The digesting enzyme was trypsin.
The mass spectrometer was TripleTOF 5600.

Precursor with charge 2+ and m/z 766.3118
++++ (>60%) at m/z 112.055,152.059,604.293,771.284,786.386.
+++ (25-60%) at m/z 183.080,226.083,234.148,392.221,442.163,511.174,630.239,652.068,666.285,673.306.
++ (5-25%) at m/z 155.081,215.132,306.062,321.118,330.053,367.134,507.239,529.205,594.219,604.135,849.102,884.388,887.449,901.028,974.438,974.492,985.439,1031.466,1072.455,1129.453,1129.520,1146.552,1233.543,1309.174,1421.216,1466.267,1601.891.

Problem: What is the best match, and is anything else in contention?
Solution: EASDGSTLS[Phospho]PDSASK - 0.98

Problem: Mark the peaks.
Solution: 183.080: b2-H2O, 234.148: y2, 392.221: y4, 442.163: b5-H2O, 507.239: y5, 529.205: b6-H2O, 604.293: y6, 630.239: b7-H2O, 666.285: y13²⁺, 673.306: y7-H3PO4, 771.284: y7, 786.386: y8-H3PO4, 884.388: y8, 887.449: y9-H3PO4, 974.492: y10-H3PO4, 985.439: y9, 1072.455: y10, 1129.453: b12-H3PO4, 1146.552: y12-H3PO4, 1233.543: y13-H3PO4

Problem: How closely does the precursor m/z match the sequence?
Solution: Referenced to the computed m/z of 766.3116, the error is +0.2 ppm.

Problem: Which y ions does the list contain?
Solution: y2, y4, y5, y6, y7, y8, y9, y10 and y13.

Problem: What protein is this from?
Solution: Microtubule-associated protein TORTIFOLIA1 (TOR1, Q9T041), residues 362 to 376 (not unique: other genes encoding it, 4).

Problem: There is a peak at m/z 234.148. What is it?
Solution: m/z 234.148 corresponds to y2, i.e. the last 2 residues (SK), charge 1+.